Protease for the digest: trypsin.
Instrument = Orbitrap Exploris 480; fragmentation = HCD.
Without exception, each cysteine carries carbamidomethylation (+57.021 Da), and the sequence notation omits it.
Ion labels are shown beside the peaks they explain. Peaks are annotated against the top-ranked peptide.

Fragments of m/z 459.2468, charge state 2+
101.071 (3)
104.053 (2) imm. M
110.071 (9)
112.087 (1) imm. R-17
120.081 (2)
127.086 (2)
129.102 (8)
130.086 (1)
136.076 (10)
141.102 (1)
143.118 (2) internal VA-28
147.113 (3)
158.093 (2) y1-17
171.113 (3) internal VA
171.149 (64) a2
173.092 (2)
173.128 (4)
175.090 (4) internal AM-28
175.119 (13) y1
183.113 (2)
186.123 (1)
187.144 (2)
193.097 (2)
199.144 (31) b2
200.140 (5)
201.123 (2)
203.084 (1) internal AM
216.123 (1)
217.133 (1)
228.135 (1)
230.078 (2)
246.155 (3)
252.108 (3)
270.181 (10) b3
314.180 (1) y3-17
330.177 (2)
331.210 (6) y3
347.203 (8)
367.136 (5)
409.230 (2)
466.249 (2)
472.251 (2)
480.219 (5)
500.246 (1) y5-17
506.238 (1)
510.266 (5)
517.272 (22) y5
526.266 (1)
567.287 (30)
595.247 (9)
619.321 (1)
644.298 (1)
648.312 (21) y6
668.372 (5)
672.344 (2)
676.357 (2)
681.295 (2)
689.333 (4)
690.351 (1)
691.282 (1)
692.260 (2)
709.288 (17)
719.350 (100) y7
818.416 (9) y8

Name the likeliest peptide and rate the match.
VVAMGEGVR, near certain
Probable co-eluting peptide: HNDLDNVGYTAR (3+), giving y2 = 246.16 | b2 = 252.11 | y3 = 347.20 | b3 = 367.14 | b4 = 480.22 | y4 = 510.27 | y5 = 567.29 | b5 = 595.25 | b6 = 709.29